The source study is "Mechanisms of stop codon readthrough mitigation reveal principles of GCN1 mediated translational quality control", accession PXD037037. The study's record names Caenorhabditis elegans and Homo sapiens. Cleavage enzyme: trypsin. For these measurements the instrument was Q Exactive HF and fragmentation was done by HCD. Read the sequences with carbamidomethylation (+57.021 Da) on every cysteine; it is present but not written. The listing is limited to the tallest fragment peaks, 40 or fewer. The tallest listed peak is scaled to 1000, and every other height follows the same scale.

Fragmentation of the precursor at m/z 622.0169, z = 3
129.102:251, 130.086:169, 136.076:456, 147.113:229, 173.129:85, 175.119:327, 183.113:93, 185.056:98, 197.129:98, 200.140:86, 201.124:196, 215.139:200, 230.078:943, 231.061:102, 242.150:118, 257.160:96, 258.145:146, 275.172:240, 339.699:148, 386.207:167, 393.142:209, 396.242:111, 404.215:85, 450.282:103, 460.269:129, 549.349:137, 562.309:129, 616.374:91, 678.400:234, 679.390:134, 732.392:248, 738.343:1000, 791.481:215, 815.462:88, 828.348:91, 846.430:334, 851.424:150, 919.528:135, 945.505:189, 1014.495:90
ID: KAHLVEIQVNGGTIEQK
Reliability: very strong
Other possibilities: none
Modified residues: none
Elemental formula: C81H138N24O26
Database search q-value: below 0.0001
Protein's organism: Caenorhabditis elegans
Observed mass: 1863.029 Da
Order taken from the database: K1-A2, H3-L4, G11-I14
Identified fragments: 846.430 y8, 129.102 y1-H2O, 732.392 y7, 275.172 y2, 678.400 b6, 147.113 y1, 791.481 b7, 945.505 y9, 130.086 y1-NH3, 386.207 y3-H2O, 339.699 b6^2, 258.145 y2-NH3, 549.349 b5, 919.528 b8, 460.269 b8^2, 396.242 b7^2, 450.282 b4, 257.160 y2-H2O, 183.113 b2-NH3, 200.140 b2, 404.215 y3